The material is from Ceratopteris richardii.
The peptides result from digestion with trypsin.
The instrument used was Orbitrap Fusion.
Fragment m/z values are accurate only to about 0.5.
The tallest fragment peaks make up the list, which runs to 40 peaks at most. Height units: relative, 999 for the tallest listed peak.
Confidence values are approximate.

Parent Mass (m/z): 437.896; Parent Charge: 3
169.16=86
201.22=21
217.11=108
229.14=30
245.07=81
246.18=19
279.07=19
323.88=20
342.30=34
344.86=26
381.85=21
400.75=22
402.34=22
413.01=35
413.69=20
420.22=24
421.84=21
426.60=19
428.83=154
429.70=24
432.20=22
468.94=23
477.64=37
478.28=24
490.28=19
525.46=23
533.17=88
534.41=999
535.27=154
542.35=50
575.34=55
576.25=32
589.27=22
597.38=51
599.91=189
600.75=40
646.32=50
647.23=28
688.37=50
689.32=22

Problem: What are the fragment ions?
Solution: {"534.41": "y9(2+)", "599.91": "y10(2+)", "217.11": "a2", "245.07": "b2", "688.37": "y6", "344.86": "y6(2+)", "689.32": "y6 13C"}

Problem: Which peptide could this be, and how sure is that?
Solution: LMLEHEGEVVR
Estimated probability: 99%